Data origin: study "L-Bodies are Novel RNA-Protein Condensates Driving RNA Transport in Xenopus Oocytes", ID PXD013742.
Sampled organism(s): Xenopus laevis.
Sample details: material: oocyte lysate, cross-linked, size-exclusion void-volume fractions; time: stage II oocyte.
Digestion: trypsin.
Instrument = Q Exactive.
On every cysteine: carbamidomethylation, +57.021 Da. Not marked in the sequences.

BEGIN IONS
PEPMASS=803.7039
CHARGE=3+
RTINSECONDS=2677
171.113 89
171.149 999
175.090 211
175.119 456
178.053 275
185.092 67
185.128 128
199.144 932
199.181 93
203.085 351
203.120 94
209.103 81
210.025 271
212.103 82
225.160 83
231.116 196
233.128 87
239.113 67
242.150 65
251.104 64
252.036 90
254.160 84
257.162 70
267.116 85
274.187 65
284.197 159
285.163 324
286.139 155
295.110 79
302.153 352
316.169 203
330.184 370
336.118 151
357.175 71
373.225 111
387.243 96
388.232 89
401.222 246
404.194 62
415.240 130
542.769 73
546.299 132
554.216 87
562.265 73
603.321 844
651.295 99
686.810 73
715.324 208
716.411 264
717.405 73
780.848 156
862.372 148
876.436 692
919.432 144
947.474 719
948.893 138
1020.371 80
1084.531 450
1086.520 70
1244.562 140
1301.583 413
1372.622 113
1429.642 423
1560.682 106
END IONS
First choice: VVMALGDYMGAGCHACIGGTNVR
Confidence: 99%
PTMs: only the fixed ones | Elemental formula: C99H161N31O31S4 | Source protein: RNA helicase (eif4a1.L, Q6NU02) | Location: 119-141 | Species: Xenopus laevis | Order taken from the database: L5-D7, G19-T20
Peaks accounted for:
y1	175.119
y2	274.187
y3	388.232
y5	546.299
y6	603.321
y7	716.411
y8	876.436
y9	947.474
y10	1084.531
y10^2+	542.769
y11	1244.562
y12	1301.583
y12^2+	651.295
y13	1372.622
y13^2+	686.810
y14	1429.642
y14^2+	715.324
y15	1560.682
y15^2+	780.848
y16^2+	862.372
b2	199.144
b3	330.184
b4	401.222
y2-NH3	257.162
a2	171.149
a4	373.225
internal-LG	171.113
internal-MA-CO	175.090
internal-AL	185.128
internal-MA	203.085
internal-VM-CO	203.120
internal-HA	209.103
internal-VM	231.116
internal-ALG	242.150
internal-YM-CO	267.116
internal-LGD	286.139
internal-YM	295.110
internal-VMA	302.153
internal-MAL	316.169
internal-GDY	336.118
internal-ALGD	357.175
internal-VMAL	415.240